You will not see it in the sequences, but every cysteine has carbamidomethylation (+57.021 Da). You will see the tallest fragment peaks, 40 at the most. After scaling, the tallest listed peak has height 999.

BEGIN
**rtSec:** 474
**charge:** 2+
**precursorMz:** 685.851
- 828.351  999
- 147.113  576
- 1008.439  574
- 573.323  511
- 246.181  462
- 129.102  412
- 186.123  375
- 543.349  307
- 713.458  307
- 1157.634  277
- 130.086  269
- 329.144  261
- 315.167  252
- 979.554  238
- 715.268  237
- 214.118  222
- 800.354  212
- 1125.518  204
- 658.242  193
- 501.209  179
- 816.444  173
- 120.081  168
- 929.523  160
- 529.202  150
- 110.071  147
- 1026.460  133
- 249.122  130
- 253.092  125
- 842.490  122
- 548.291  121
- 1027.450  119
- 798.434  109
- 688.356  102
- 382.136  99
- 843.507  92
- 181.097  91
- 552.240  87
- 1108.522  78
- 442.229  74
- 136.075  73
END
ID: FEDHEGLPTVVK
Estimated probability: 0.99
Matched intensity: 65%
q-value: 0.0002
Interpreted peaks:
ion	m/z
Imm-H	110.071
Imm-F	120.081
y1-H2O	129.102
y1-NH3	130.086
y1	147.113
y2	246.181
a2	249.122
int DH	253.092
int EDH	382.136
a4	501.209
b4	529.202
y5	543.349
b5	658.242
y7	713.458
b6	715.268
a7	800.354
b7	828.351
y8	842.490
y9	979.554
b9-H2O	1008.439
b10	1125.518

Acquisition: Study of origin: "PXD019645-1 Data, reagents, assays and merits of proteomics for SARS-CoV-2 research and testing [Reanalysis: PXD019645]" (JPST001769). The peptides result from digestion with trypsin. MS used: Orbitrap Fusion Lumos.